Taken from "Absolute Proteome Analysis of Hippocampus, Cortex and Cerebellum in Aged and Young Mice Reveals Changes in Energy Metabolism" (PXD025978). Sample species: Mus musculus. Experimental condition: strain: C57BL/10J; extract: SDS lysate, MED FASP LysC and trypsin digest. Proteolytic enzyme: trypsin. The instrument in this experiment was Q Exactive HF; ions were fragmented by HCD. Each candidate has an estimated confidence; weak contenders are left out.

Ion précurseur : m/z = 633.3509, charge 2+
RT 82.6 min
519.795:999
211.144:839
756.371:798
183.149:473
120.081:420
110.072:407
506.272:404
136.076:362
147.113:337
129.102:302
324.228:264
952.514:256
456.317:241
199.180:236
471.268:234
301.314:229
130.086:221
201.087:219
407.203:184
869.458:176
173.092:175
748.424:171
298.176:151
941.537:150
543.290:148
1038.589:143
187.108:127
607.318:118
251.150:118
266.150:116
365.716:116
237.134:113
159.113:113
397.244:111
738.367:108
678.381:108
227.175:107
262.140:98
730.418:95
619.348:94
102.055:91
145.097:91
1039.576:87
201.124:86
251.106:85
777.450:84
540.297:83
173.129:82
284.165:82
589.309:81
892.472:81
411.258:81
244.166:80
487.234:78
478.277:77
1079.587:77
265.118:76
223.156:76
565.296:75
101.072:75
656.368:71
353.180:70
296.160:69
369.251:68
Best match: VSPLLPATHVTM, 99%
Modified residues: none
Molecular formula: C57H96N14O16S
Calculated monoisotopic mass: 1264.6849 Da
Explained intensity: 20%
Precursor neutral mass: 1264.687 Da
Cleavage: one end was not made by the enzyme
Order not shown by the fragments: V1-S2, P6-T8, H9-V10, T11-M12
Fragment ions: 110.072: Imm-H; 159.113: a2; 187.108: b2; 251.106: y2; 266.150: b3-H2O; 284.165: b3; 369.251: a4; 397.244: b4; 487.234: y4; 540.297: y10 2+; 738.367: y7-H2O; 756.371: y7; 869.458: y8; 1079.587: y10